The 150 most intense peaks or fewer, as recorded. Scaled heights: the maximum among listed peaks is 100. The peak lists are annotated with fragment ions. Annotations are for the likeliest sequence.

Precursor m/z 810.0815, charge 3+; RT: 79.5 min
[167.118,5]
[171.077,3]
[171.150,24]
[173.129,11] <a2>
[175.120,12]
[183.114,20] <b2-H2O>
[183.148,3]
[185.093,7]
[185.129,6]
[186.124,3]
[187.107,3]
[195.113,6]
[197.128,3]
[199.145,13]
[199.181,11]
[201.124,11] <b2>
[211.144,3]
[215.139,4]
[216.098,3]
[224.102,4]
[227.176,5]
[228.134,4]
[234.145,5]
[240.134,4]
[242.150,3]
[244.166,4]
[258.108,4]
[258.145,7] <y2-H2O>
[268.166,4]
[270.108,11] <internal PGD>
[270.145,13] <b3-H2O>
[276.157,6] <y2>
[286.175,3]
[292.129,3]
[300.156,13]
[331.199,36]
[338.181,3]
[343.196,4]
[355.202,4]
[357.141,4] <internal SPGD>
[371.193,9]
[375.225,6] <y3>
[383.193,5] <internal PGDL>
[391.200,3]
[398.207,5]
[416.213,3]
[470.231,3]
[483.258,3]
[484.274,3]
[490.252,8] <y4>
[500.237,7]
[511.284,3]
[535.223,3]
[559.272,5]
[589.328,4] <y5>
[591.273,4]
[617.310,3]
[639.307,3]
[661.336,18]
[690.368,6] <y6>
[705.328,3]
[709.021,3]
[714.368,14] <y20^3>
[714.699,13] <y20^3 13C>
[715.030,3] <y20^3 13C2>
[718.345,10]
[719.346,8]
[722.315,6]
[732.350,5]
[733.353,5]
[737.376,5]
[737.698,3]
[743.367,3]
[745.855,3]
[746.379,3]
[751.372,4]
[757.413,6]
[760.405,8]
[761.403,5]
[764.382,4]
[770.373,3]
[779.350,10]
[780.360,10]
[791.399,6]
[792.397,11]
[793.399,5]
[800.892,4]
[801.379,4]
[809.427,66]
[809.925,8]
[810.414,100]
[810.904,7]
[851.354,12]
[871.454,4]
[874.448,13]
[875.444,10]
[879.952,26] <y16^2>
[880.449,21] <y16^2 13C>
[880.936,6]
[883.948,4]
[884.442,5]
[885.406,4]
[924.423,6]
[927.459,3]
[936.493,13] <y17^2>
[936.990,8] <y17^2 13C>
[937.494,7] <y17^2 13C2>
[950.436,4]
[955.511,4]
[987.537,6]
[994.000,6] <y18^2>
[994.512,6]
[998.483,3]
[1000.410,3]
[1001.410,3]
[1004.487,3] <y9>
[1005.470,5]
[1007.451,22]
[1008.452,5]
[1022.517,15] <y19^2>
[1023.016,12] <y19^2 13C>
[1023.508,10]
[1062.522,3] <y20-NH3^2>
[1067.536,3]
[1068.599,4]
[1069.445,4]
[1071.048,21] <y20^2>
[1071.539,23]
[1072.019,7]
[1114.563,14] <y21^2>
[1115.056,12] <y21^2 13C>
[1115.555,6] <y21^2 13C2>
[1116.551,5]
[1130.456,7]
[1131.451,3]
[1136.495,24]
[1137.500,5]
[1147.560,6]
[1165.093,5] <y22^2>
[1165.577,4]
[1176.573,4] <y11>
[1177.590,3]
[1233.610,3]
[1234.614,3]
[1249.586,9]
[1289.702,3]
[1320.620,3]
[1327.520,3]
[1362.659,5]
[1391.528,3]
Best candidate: VTSPGDLPSRLETAENATVDVEK
Confidence in the match: near certain, 99%
Runners-up: none
PTMs: none | Elemental formula: C102H170N28O40 | Share of listed intensity explained: 27% | Cleavages seen: 14 of 22 | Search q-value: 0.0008 | Precursor neutral mass: 2427.223 Da
Probable co-eluting peptide: VVSVEKDPTLGGTC[Carbamidomethyl]LNVGC[Carbamidomethyl]IPSK (3+, m/z 810.75): b2 = 199.145 | y2 = 234.145 | b3 = 286.175 | y3 = 331.199 | y6 = 661.336 | b7 = 757.413 | y7 = 760.405 | y8 = 874.448 | b9 = 955.511 | y9 = 987.537 | b10 = 1068.599 | y10 = 1147.560 | y13 = 1362.659

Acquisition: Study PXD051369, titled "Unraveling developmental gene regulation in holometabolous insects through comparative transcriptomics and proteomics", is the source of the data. Derived from Bombyx mori. Conditions of this sample: material: whole animal; time: pupa, day 3 post-pupation; stage: pupa. The digesting enzyme was trypsin. The spectra come from Orbitrap Exploris 480, and fragmentation was by HCD.